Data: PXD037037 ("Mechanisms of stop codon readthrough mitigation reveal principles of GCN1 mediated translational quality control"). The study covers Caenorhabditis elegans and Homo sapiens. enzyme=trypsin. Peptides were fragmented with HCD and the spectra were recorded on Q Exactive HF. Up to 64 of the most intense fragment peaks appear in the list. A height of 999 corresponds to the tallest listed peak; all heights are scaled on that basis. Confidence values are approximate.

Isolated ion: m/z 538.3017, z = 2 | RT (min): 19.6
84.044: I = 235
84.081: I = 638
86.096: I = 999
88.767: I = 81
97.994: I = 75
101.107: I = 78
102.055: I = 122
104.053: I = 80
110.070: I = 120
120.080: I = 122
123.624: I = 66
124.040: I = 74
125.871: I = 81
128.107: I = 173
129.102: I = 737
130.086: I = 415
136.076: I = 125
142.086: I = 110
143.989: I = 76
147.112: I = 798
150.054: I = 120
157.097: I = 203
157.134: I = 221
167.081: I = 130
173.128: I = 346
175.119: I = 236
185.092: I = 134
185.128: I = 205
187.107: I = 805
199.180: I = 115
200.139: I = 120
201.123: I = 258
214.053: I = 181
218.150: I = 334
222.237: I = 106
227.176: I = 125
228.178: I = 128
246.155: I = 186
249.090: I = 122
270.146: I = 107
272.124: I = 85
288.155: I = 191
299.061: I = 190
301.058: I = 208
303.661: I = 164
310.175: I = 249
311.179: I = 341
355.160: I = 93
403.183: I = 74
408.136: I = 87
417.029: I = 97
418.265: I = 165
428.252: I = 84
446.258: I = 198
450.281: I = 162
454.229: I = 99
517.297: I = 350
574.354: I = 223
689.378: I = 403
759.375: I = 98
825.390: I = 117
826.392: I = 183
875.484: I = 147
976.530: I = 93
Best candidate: VTK[Carboxymethyl]DGVTVAK [75%]
Observed mass: 1074.589 Da
Marked peaks:
immonium K-NH3	84.081
immonium K	101.107
y1-H2O	129.102
y1-NH3	130.086
y1	147.112
a2	173.128
y2-H2O	200.139
b2	201.123
y2	218.150
DGV internal	272.124
TK[Carboxymethyl]D internal	403.183
y4	418.265
y6	574.354
y7	689.378
y8	875.484
y9	976.530